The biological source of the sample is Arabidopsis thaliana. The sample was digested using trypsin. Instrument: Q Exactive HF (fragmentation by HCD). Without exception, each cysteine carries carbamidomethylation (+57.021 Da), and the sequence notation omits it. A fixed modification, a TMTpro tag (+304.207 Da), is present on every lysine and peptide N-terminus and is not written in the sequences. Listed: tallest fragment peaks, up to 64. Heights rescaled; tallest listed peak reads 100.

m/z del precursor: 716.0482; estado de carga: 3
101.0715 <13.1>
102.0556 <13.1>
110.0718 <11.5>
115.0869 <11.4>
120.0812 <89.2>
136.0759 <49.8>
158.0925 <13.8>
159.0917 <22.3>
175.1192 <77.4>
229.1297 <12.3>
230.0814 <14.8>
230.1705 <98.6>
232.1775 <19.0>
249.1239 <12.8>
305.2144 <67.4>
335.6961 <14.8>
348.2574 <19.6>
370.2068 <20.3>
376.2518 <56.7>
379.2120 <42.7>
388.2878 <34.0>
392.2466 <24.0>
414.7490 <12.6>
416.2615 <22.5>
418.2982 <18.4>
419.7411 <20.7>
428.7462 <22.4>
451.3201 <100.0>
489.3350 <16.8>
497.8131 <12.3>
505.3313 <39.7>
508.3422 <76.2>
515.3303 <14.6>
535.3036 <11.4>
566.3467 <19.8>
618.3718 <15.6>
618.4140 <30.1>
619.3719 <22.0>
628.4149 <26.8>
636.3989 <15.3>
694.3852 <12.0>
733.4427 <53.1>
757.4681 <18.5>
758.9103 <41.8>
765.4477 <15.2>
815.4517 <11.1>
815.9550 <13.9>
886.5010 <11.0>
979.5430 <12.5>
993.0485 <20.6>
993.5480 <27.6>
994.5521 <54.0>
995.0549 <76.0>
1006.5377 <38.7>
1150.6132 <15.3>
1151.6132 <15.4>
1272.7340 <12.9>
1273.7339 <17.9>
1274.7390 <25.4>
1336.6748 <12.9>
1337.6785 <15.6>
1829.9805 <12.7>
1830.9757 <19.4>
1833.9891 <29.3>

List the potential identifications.
SLLDTGDFDGANQGK (confidence 99%)

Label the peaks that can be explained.
imm Q at 101.07 | imm F at 120.08 | intact tag at 305.21 | b1 at 392.25 | y1 at 451.32 | b2 at 505.33 | y2 at 508.34 | b3 at 618.41 | y3-NH3 at 619.37 | y3 at 636.40 | b4 at 733.44 | b7 at 1006.54

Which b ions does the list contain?
b1, b2, b3, b4 and b7.

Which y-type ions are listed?
y1, y2 and y3.

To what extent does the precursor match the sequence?
The computed m/z is 716.0472; the error is therefore +1.3 ppm.

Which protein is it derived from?
Transcription elongation factor SPT6 homolog (SPT6, A8MS85), residues 353 to 367; it is shared, with other genes numbering 4.